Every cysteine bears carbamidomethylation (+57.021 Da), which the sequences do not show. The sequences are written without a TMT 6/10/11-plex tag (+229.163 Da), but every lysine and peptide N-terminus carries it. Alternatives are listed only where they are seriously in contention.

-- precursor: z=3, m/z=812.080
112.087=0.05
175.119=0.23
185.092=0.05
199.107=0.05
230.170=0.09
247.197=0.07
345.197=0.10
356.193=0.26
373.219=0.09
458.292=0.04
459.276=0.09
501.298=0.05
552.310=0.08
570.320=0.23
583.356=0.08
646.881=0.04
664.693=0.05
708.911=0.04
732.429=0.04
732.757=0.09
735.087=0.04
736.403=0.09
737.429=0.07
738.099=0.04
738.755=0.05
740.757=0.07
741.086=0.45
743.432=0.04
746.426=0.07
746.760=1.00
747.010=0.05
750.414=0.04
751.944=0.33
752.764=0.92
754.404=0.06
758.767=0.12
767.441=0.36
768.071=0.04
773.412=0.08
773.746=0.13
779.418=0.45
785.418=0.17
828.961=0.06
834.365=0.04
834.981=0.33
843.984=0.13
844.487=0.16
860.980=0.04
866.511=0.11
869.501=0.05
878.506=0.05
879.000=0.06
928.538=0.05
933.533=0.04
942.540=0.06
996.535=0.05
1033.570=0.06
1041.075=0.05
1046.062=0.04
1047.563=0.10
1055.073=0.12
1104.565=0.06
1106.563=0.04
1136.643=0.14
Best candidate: DRS(ph)PS(ph)PLRGNVVPSPLPTR
Match confidence: confident
PTMs: phosphorylation on S3 and phosphorylation on S5
Formula: C96[13C]4H171N30[15N]O35P2
Intensity explained: 37%
Organism: Rattus norvegicus
Precursor neutral mass: 2433.218 Da
Residues the ladder does not order: S3-S5, P6-L7, G9-V11, P13-S14, P15-L16, P17-T18
Assignments: 175.119 = y1; 373.219 = y3; 583.356 = y5; 767.441 = y7; 866.511 = y8; 1136.643 = y11; 646.881 = y12^2; 751.944 = y14^2; 345.197 = b1; 501.298 = b2; 356.193 = y3-NH3; 750.414 = y7-NH3; 743.432 = y14-NH3^2; 834.981 = y16-H3PO4^2; 996.535 = y18-H3PO4^2; 570.320 = b3-H3PO4; 834.365 = b5-H3PO4; 779.418 = p-H3PO4^3; 112.087 = immonium R-NH3; 230.170 = whole tag

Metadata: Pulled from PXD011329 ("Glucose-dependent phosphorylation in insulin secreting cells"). The sample was prepared from Rattus norvegicus. RIPA lysis, TCEP reduction, iodoacetamide alkylation, methanol/chloroform precipitation, trypsin/LysC digestion, TMT10plex labelling and pooling, TiO2 phosphopeptide enrichment; nano RP-LC MS/MS on an LTQ Orbitrap Elite with C18 PepMap columns. The sample: strain: INS-1E; material: cell lysate; medium: Krebs-Ringer bicarbonate HEPES buffer; extract: TiO2 phosphopeptide-enriched; multiplexed conditions: high glucose 16.7 mM and low glucose 2.5 mM at 5, 30 and 60 min. Cleavage enzyme: trypsin. The mass spectrometer was LTQ Orbitrap Elite.